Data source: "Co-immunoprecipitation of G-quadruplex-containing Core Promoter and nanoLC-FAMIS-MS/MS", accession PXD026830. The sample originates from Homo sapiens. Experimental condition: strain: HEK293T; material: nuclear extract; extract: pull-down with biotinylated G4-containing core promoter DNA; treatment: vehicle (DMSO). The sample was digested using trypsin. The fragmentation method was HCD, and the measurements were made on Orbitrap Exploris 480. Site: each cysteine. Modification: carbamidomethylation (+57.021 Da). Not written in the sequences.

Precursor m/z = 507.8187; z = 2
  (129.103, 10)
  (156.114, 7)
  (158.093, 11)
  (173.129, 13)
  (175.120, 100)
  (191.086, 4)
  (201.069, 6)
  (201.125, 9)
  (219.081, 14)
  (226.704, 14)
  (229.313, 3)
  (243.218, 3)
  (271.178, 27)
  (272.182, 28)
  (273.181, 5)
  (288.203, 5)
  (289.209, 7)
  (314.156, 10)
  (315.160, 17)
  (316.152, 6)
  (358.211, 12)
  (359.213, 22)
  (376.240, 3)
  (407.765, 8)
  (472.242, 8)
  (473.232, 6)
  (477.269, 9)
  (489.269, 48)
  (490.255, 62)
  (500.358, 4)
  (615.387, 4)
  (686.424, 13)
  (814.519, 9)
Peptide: SLKADIVLR
Conf.: confident, 99%
Modifications: none | Formula: C45H83N13O13 | Intensity explained: 40% | Bond coverage: 6 of 8 | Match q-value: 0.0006 | Neutral mass: 1013.623 Da | Order not fixed by the main ion series: S1-L2, I6-V7
Marked peaks:
175.12,y1 +R
288.20,y2 +L
500.36,y4 +IV
615.39,y5 +D
686.42,y6 +A
814.52,y7 +K
407.77,y7^2+
201.13,b2 +SL
158.09,y1-NH3
271.18,y2-NH3
173.13,a2